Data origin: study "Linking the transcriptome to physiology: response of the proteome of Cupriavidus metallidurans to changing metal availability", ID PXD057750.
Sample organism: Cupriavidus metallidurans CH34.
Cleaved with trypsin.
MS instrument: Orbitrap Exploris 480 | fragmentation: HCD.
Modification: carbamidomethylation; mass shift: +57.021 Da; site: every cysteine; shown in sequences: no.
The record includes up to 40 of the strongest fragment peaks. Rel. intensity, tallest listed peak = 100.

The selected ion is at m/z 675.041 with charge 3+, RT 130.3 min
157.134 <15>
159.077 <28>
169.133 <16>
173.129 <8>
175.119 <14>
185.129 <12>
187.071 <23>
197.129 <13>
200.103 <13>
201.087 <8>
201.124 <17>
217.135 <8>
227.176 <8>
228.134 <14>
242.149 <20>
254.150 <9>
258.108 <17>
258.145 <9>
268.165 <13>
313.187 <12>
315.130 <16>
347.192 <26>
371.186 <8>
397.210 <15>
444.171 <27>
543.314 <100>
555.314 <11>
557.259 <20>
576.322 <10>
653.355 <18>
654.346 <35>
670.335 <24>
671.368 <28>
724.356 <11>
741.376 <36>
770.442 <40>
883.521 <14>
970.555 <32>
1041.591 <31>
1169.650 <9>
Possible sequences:
1. DAQELLAIQASLVQPVAEK - 0.99
Formula: C89H151N23O30
Calculated monoisotopic mass: 2022.0997 Da
Intensity explained: 94%
Protein's organism: Cupriavidus metallidurans
Measured neutral mass: 2022.101 Da
Residues the ladder does not order: D1-A2, P15-V16, A17-K19
Fragment assignments: 157.134 internal LA-CO, 159.077 a2, 169.133 internal PV-CO, 173.129 internal SL-CO, 185.129 internal LA, 187.071 b2, 197.129 internal PV, 200.103 internal AQ, 201.087 internal AE, 201.124 internal SL, 227.176 internal LL, 228.134 internal VQ, 242.149 internal IQ, 258.108 internal QE, 258.145 y2-H2O, 268.165 internal PVA, 313.187 internal AIQ, 315.130 b3, 347.192 y3, 397.210 internal PVAE, 444.171 b4, 543.314 y5, 557.259 b5, 576.322 y11-H2O^2+, 653.355 y6-H2O, 654.346 y6-NH3, 670.335 b6, 671.368 y6, 724.356 b7-NH3, 741.376 b7, 770.442 y7, 883.521 y8, 970.555 y9, 1041.591 y10, 1169.650 y11